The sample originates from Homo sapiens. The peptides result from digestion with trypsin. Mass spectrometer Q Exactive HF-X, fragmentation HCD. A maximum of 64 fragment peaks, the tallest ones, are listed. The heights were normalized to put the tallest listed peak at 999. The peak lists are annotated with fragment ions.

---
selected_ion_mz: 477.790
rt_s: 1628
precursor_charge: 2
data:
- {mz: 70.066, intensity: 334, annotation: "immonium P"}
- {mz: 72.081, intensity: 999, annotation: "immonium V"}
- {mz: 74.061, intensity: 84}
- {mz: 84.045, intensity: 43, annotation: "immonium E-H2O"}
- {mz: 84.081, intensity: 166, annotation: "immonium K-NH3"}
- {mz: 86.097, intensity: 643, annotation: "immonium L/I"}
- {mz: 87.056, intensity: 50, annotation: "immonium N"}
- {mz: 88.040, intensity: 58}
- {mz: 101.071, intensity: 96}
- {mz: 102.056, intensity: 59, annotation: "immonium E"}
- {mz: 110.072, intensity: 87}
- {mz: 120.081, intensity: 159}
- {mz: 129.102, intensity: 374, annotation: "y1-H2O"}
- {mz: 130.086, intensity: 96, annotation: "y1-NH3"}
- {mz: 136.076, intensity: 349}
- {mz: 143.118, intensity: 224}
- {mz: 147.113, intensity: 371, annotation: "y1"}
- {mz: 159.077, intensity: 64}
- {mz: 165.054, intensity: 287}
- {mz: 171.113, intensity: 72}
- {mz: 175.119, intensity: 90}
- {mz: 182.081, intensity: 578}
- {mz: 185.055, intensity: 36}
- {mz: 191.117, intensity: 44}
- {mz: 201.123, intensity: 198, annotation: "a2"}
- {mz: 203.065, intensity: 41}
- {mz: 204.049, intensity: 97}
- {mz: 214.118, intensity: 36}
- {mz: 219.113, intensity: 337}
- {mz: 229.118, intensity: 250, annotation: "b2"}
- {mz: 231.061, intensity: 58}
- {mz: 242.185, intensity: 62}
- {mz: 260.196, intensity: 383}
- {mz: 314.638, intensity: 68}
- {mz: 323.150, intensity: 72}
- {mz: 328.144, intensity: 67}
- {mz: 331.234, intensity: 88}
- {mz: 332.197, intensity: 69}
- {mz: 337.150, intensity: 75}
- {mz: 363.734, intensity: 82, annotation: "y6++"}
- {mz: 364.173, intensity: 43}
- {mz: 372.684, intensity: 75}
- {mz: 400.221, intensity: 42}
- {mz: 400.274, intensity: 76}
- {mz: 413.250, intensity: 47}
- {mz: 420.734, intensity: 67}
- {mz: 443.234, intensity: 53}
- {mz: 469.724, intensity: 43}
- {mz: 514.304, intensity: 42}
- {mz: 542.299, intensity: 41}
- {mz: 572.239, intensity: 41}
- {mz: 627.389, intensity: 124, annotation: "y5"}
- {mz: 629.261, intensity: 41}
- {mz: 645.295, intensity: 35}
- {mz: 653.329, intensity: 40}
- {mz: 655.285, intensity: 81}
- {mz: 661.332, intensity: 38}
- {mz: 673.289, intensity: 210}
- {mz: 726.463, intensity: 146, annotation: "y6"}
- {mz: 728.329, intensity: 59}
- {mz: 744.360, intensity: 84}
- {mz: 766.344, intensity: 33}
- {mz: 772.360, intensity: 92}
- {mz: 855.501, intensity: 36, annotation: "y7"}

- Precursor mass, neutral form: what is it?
  (m/z − 1.00728) × 2 = 953.565 Da.

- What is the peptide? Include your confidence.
  - VEVNIPRK	99%

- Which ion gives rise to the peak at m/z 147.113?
  The ion y1 gives the peak at m/z 147.113; it corresponds to the last residue (K), charge 1+.

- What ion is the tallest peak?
  The peak at m/z 72.081 is assigned to immonium V, which represents the immonium ion of valine.